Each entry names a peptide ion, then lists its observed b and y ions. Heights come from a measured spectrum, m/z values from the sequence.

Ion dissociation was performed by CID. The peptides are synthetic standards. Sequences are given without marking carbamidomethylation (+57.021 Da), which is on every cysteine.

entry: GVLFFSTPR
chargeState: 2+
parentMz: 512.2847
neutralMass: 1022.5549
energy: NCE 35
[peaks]
moz: 607.320, rel: 100, ion: y5
moz: 434.240, rel: 88, ion: y7^2
moz: 754.388, rel: 80, ion: y6
moz: 460.251, rel: 59, ion: y4
moz: 564.318, rel: 48, ion: b5
moz: 417.250, rel: 47, ion: b4
moz: 373.219, rel: 42, ion: y3
moz: 270.181, rel: 39, ion: b3
moz: 651.350, rel: 37, ion: b6
moz: 272.172, rel: 35, ion: y2
moz: 867.472, rel: 23, ion: y7
moz: 752.398, rel: 22, ion: b7
moz: 157.097, rel: 5, ion: b2
moz: 849.451, rel: 4, ion: b8
moz: 377.698, rel: 3, ion: y6^2
moz: 175.119, rel: 3, ion: y1
moz: 304.164, rel: 2, ion: y5^2
moz: 483.774, rel: 1, ion: y8^2
END

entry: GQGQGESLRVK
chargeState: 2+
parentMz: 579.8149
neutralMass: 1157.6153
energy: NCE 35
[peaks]
moz: 487.275, rel: 100, ion: y9^2
moz: 788.462, rel: 70, ion: y7
moz: 973.543, rel: 47, ion: y9
moz: 602.398, rel: 43, ion: y5
moz: 1012.517, rel: 22, ion: b10
moz: 402.282, rel: 20, ion: y3
moz: 913.449, rel: 19, ion: b9
moz: 557.231, rel: 17, ion: b6
moz: 731.441, rel: 16, ion: y6
moz: 515.366, rel: 15, ion: y4
moz: 186.087, rel: 12, ion: b2
moz: 551.304, rel: 11, ion: y10^2
moz: 246.181, rel: 10, ion: y2
moz: 458.764, rel: 8, ion: y8^2
moz: 916.521, rel: 8, ion: y8
moz: 243.109, rel: 6, ion: b3
moz: 394.735, rel: 6, ion: y7^2
moz: 371.167, rel: 5, ion: b4
moz: 457.228, rel: 5, ion: b9^2
moz: 506.762, rel: 4, ion: b10^2
moz: 366.224, rel: 2, ion: y6^2
moz: 428.189, rel: 2, ion: b5
moz: 644.263, rel: 2, ion: b7
moz: 757.348, rel: 1, ion: b8
END

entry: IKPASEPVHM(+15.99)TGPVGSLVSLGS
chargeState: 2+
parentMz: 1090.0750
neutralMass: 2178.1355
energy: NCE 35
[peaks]
moz: 908.985, rel: 100, ion: b18^2
moz: 1460.757, rel: 26, ion: b14
moz: 1553.799, rel: 23, ion: y16
moz: 859.451, rel: 19, ion: b17^2
moz: 822.472, rel: 15, ion: b8
moz: 1357.678, rel: 14, ion: y14
moz: 959.531, rel: 13, ion: b9
moz: 1220.619, rel: 10, ion: y13
moz: 972.536, rel: 9, ion: y11
moz: 920.959, rel: 9, ion: y19^2
moz: 626.351, rel: 8, ion: b6
moz: 1207.614, rel: 7, ion: b11
moz: 915.515, rel: 7, ion: y10
moz: 1264.635, rel: 6, ion: b12
moz: 719.393, rel: 6, ion: y8
moz: 1937.964, rel: 5, ion: y20
moz: 1073.584, rel: 5, ion: y12
moz: 1106.566, rel: 5, ion: b10
moz: 1517.778, rel: 5, ion: b15
moz: 1717.894, rel: 5, ion: b17
moz: 1604.810, rel: 4, ion: b16
moz: 1682.842, rel: 4, ion: y17
moz: 1769.874, rel: 3, ion: y18
moz: 802.909, rel: 3, ion: b16^2
moz: 759.393, rel: 2, ion: b15^2
moz: 462.256, rel: 2, ion: y5
moz: 1816.963, rel: 2, ion: b18
moz: 818.462, rel: 2, ion: y9
moz: 730.882, rel: 2, ion: b14^2
moz: 841.925, rel: 2, ion: y17^2
moz: 575.340, rel: 1, ion: y6
moz: 1456.746, rel: 1, ion: y15
moz: 497.308, rel: 1, ion: b5
moz: 777.403, rel: 1, ion: y16^2
moz: 679.343, rel: 1, ion: y14^2
moz: 723.404, rel: 1, ion: b7
moz: 363.187, rel: 1, ion: y4
moz: 662.372, rel: 1, ion: y7
moz: 681.348, rel: 1, ion: b13^2
moz: 604.311, rel: 1, ion: b11^2
moz: 1840.911, rel: 1, ion: y19
moz: 410.276, rel: 1, ion: b4
moz: 339.239, rel: 1, ion: b3
moz: 632.821, rel: 1, ion: b12^2
moz: 1361.688, rel: 1, ion: b13
moz: 1903.995, rel: 1, ion: b19
END

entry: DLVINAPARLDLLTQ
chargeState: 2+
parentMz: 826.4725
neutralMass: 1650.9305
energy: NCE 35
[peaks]
moz: 753.438, rel: 100, ion: b14^2
moz: 1404.821, rel: 73, ion: b13
moz: 702.914, rel: 56, ion: b13^2
moz: 1026.594, rel: 48, ion: y9
moz: 1291.737, rel: 38, ion: b12
moz: 646.372, rel: 30, ion: b12^2
moz: 626.351, rel: 24, ion: b6
moz: 1211.674, rel: 21, ion: y11
moz: 1178.653, rel: 19, ion: b11
moz: 1505.869, rel: 16, ion: b14
moz: 1063.626, rel: 14, ion: b10
moz: 1097.631, rel: 14, ion: y10
moz: 662.883, rel: 13, ion: y12^2
moz: 248.124, rel: 12, ion: y2
moz: 328.187, rel: 10, ion: b3
moz: 589.319, rel: 10, ion: y5
moz: 589.830, rel: 10, ion: b11^2
moz: 950.542, rel: 8, ion: b9
moz: 361.208, rel: 8, ion: y3
moz: 1324.758, rel: 7, ion: y12
moz: 858.504, rel: 7, ion: y7
moz: 441.271, rel: 6, ion: b4
moz: 712.417, rel: 6, ion: y13^2
moz: 794.441, rel: 5, ion: b8
moz: 474.292, rel: 4, ion: y4
moz: 555.314, rel: 3, ion: b5
moz: 929.541, rel: 1, ion: y8
moz: 723.404, rel: 1, ion: b7
moz: 513.801, rel: 1, ion: y9^2
moz: 532.317, rel: 1, ion: b10^2
moz: 606.341, rel: 1, ion: y11^2
moz: 465.274, rel: 1, ion: y8^2
moz: 1423.827, rel: 1, ion: y13
moz: 549.319, rel: 1, ion: y10^2
END

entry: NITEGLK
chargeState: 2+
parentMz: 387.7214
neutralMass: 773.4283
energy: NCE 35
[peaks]
moz: 547.309, rel: 100, ion: y5
moz: 228.134, rel: 29, ion: b2
moz: 330.700, rel: 3, ion: y6^2
moz: 660.393, rel: 3, ion: y6
moz: 446.261, rel: 3, ion: y4
moz: 317.218, rel: 2, ion: y3
moz: 147.113, rel: 1, ion: y1
moz: 628.330, rel: 1, ion: b6
moz: 329.182, rel: 1, ion: b3
moz: 458.225, rel: 1, ion: b4
moz: 260.197, rel: 1, ion: y2
moz: 274.158, rel: 1, ion: y5^2
moz: 515.246, rel: 1, ion: b5
END

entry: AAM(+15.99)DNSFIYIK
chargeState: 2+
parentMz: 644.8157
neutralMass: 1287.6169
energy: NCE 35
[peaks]
moz: 573.779, rel: 100, ion: y9^2
moz: 423.260, rel: 46, ion: y3
moz: 999.515, rel: 30, ion: y8
moz: 609.297, rel: 19, ion: y10^2
moz: 1142.519, rel: 17, ion: b10
moz: 866.371, rel: 17, ion: b8
moz: 770.445, rel: 14, ion: y6
moz: 884.488, rel: 13, ion: y7
moz: 536.344, rel: 11, ion: y4
moz: 1029.435, rel: 11, ion: b9
moz: 683.413, rel: 11, ion: y5
moz: 260.197, rel: 7, ion: y2
moz: 519.187, rel: 7, ion: b5
moz: 1146.550, rel: 5, ion: y9
moz: 753.287, rel: 5, ion: b7
moz: 606.219, rel: 5, ion: b6
moz: 405.144, rel: 4, ion: b4
moz: 290.117, rel: 3, ion: b3
moz: 342.210, rel: 1, ion: y5^2
moz: 500.261, rel: 1, ion: y8^2
moz: 1217.587, rel: 1, ion: y10
END

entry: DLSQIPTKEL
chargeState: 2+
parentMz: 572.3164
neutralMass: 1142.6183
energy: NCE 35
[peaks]
moz: 587.340, rel: 100, ion: y5
moz: 557.293, rel: 64, ion: b5
moz: 506.769, rel: 30, ion: b9^2
moz: 1012.531, rel: 23, ion: b9
moz: 883.488, rel: 15, ion: b8
moz: 700.424, rel: 15, ion: y6
moz: 514.803, rel: 14, ion: y9^2
moz: 915.515, rel: 11, ion: y8
moz: 444.209, rel: 11, ion: b4
moz: 229.118, rel: 9, ion: b2
moz: 458.261, rel: 8, ion: y8^2
moz: 389.239, rel: 5, ion: y3
moz: 828.483, rel: 5, ion: y7
moz: 490.287, rel: 5, ion: y4
moz: 755.393, rel: 5, ion: b7
moz: 261.145, rel: 4, ion: y2
moz: 442.248, rel: 4, ion: b8^2
moz: 316.150, rel: 3, ion: b3
moz: 654.346, rel: 3, ion: b6
moz: 414.745, rel: 2, ion: y7^2
moz: 294.174, rel: 1, ion: y5^2
moz: 1028.599, rel: 1, ion: y9
END